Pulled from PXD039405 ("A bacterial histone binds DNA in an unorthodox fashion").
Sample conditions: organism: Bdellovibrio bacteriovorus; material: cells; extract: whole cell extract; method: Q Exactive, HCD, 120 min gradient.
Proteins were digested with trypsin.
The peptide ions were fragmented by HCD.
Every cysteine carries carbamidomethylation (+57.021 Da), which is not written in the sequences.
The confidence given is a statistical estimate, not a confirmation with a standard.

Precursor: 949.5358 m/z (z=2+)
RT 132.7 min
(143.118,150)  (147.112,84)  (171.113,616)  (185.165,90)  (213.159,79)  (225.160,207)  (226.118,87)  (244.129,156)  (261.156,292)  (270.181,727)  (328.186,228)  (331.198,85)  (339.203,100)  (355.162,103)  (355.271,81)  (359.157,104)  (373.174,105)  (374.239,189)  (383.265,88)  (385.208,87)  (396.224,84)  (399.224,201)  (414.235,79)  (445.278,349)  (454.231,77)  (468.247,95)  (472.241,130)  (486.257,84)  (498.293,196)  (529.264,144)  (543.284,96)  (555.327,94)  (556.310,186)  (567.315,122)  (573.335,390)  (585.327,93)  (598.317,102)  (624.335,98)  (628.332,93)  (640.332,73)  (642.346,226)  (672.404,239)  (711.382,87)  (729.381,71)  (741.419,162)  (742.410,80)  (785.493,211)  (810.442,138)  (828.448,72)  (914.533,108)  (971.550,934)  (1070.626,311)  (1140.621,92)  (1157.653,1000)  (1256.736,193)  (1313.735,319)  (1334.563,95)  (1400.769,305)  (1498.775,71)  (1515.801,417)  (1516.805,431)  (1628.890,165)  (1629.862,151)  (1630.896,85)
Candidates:
- VAVLDSGVSVGELVQALNK, 99%
Mods: none; Molecular formula: C83H144N22O28; Calculated mass: 1897.0520 Da; Precursor mass error: +2.6 ppm; Matched intensity: 79%; Cleavages seen: 17 of 18; Residues whose order the peaks leave open: V1-A2
Matched peaks: 143.12 a2+ | 147.11 y1+ | 171.11 b2+ | 185.17 VL-CO internal | 213.16 VL internal | 244.13 y2-NH3+ | 261.16 y2+ | 270.18 b3+ | 328.19 VLD internal | 355.27 a4+ | 359.16 DSGV internal | 373.17 LDSG internal | 374.24 y3+ | 383.27 b4+ | 399.22 AVLD internal | 445.28 y4+ | 498.29 b5+ | 556.31 y5-NH3+ | 567.32 b6-H2O+ | 573.34 y5+ | 585.33 b6+ | 624.34 b7-H2O+ | 642.35 b7+ | 672.40 y6+ | 741.42 b8+ | 785.49 y7+ | 810.44 b9-H2O+ | 828.45 b9+ | 914.53 y8+ | 971.55 y9+ | 1070.63 y10+ | 1140.62 y11-NH3+ | 1157.65 y11+ | 1313.74 y13+ | 1400.77 y14+ | 1498.78 y15-NH3+ | 1515.80 y15+ | 1516.81 y15+ iso1 | 1628.89 y16+